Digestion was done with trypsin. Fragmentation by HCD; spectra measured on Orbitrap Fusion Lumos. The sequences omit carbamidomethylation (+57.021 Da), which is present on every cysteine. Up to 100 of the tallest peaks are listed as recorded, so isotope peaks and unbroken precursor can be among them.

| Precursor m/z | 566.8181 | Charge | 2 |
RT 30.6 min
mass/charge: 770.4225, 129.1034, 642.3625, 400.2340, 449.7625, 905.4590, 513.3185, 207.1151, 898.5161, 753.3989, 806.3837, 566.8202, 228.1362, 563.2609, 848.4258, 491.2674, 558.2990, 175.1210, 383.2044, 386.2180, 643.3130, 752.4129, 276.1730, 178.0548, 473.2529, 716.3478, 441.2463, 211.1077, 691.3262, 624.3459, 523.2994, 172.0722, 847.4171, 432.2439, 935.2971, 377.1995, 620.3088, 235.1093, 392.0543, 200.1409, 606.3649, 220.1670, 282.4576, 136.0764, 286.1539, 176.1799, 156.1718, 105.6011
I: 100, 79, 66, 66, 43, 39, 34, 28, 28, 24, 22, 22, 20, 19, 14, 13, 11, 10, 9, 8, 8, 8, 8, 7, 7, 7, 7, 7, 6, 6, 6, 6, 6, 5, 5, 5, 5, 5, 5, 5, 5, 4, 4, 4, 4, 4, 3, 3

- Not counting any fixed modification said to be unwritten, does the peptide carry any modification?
  No modification to report.

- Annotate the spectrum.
  y1 (175.1210); a2 (207.1151); b2 (235.1093); internal FK (276.1730); y3-NH3 (286.1539); y7-NH3^2+ (377.1995); y4-NH3 (383.2044); y4 (400.2340); y8-NH3^2+ (441.2463); y8^2+ (449.7625); b4-H2O (473.2529); b4 (491.2674); y5 (513.3185); y9^2+ (523.2994); precursor-NH3^2+ (558.2990); b5 (620.3088); y6-H2O (624.3459); y6 (642.3625); y7-H2O (752.4129); y7-NH3 (753.3989); y7 (770.4225); y8 (898.5161)

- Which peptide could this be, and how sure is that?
  SFKQEIPAGR (0.90)

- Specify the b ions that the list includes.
  b2, b4 and b5.